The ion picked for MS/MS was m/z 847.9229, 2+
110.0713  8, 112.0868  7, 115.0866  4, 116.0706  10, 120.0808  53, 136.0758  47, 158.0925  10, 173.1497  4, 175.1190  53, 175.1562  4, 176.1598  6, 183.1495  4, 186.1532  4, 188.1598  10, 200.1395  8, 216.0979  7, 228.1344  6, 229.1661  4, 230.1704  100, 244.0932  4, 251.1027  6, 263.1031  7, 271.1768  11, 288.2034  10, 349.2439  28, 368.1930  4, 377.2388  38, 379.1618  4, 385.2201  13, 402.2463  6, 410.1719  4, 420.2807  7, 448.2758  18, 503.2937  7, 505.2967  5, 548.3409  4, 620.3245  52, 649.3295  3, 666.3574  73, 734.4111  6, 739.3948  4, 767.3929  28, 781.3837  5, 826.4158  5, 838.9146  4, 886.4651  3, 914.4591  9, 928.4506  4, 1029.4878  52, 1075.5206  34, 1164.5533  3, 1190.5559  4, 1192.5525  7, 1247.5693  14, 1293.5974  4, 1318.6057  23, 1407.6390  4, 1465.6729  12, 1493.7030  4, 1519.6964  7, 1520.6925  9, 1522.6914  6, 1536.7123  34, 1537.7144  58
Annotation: immonium R-NH3 112.09, immonium F 120.08, immonium Y 136.08, y(1)-NH3+ 158.09, y(1)+ 175.12, internal NL-CO 200.14, internal TN 216.10, internal NL 228.13, tag ion 230.17, internal AGD 244.09, internal DF 263.10, y(2)-NH3+ 271.18, y(2)+ 288.20, a(1)+ 349.24, b(1)+ 377.24, internal YTN 379.16, y(3)-NH3+ 385.22, y(3)+ 402.25, internal DFF 410.17, a(2)+ 420.28, b(2)+ 448.28, y(4)+ 503.29, b(3)+ 505.30, b(4)+ 620.32, y(5)-NH3+ 649.33, y(5)+ 666.36, a(5)+ 739.39, b(5)+ 767.39, y(6)+ 781.38, prec-H2O++ 838.91, a(6)+ 886.47, b(6)+ 914.46, y(7)+ 928.45, b(7)+ 1029.49, y(8)+ 1075.52, a(8)+ 1164.55, y(9)+ 1190.56, b(8)+ 1192.55, y(10)+ 1247.57, b(9)+ 1293.60, y(11)+ 1318.61, b(10)+ 1407.64
What it could be:
1. [TMT6plex]-FAGDFFDYTNLR	99%
Mods: a TMT 6/10/11-plex tag on the N-terminus
Elemental formula: C77[13C]4H112N17[15N]O22
Precursor mass error: +0.6 ppm
Intensity explained: 79%
Backbone bonds with an ion: 11 of 11
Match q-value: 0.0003
Precursor neutral mass: 1693.831 Da

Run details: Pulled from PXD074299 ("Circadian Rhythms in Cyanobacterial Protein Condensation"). The sample comes from Synechococcus elongatus PCC 7942 = FACHB-805. Recorded for this sample: strain: PCC 7942; time: dawn; extract: insoluble pellet fraction. The protease used was trypsin. Data were collected with HCD fragmentation on Orbitrap Fusion Lumos.